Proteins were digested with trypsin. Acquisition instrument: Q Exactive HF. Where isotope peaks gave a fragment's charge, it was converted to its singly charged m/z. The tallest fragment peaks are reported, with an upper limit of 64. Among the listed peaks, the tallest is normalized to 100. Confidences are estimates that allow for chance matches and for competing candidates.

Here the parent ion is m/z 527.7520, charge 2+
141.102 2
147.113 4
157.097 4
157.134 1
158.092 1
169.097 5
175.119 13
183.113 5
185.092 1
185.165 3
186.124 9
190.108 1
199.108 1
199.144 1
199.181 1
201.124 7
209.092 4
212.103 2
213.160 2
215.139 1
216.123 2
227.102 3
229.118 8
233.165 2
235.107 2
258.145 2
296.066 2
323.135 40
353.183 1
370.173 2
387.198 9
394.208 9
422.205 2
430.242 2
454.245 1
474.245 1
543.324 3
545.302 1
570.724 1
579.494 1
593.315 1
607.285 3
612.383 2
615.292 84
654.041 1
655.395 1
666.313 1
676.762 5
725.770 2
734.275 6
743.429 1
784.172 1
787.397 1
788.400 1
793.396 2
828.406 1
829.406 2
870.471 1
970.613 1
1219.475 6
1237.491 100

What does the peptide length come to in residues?
It has 9 residues.

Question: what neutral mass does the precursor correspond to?
Using (m/z − 1.00728) × 2, the mass is 1053.489 Da.

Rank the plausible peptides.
{"EPNVPMPDR": "99%"}

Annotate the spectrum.
615.292 y5, 323.135 b3-H2O, 175.119 y1, 387.198 y3, 209.092 b2-H2O, 227.102 b2, 370.173 y3-NH3, 212.103 PN internal, 422.205 b4-H2O, 199.108 a2, 158.092 y1-NH3, 828.406 y7

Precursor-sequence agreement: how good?
Calculation gives m/z 527.7529, hence an error of -1.8 ppm.

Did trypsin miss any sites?
Zero missed sites.

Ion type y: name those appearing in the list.
y1, y3, y5 and y7.

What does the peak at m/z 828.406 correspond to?
What appears at m/z 828.406 is y7, namely the last 7 residues (NVPMPDR), charge 1+.